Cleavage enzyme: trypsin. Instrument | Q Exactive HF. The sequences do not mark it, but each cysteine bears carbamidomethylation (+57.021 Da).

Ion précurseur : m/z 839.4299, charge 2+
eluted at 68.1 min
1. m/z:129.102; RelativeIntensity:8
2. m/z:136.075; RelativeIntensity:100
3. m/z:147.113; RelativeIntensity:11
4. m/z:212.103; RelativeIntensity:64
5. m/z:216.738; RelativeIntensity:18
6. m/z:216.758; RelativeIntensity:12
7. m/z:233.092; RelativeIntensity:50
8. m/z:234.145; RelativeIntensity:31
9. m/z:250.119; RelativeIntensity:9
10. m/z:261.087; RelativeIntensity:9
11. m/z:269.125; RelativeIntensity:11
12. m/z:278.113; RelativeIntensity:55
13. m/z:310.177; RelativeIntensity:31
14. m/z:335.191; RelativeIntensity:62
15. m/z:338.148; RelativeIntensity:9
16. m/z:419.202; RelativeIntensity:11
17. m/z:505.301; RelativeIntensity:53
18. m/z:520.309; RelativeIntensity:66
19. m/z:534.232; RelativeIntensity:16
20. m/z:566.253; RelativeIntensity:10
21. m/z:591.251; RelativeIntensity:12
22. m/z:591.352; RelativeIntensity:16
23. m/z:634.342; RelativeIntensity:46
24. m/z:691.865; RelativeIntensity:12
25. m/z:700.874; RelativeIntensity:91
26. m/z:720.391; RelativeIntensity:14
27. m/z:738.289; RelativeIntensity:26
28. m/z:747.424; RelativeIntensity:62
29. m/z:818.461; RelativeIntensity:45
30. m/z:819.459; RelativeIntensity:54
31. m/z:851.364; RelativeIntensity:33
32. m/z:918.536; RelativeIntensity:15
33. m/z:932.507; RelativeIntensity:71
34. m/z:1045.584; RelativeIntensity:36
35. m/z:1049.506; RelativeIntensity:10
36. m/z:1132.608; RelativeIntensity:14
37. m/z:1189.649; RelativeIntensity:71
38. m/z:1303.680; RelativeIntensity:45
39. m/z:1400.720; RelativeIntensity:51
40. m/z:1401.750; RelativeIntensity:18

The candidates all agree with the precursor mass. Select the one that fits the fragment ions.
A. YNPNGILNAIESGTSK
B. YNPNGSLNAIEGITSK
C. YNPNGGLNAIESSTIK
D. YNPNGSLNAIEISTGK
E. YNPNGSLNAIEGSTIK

B - YNPNGSLNAIEGITSK.

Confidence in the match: confident, 99%
Fragment assignments: {"147.113": "y1 +K", "234.145": "y2 +S", "335.191": "y3 +T", "505.301": "y5 +GI", "634.342": "y6 +E", "747.424": "y7 +I", "818.461": "y8 +A", "932.507": "y9 +N", "1045.584": "y10 +L", "1132.608": "y11 +S", "1189.649": "y12 +G", "1303.680": "y13 +N", "1400.720": "y14 +P", "700.874": "y14^2+", "278.113": "b2 +YN", "129.102": "y1-H2O", "691.865": "y14-H2O^2+", "261.087": "b2-NH3", "250.119": "a2", "212.103": "int NP", "269.125": "int PNG", "136.075": "Y immonium"}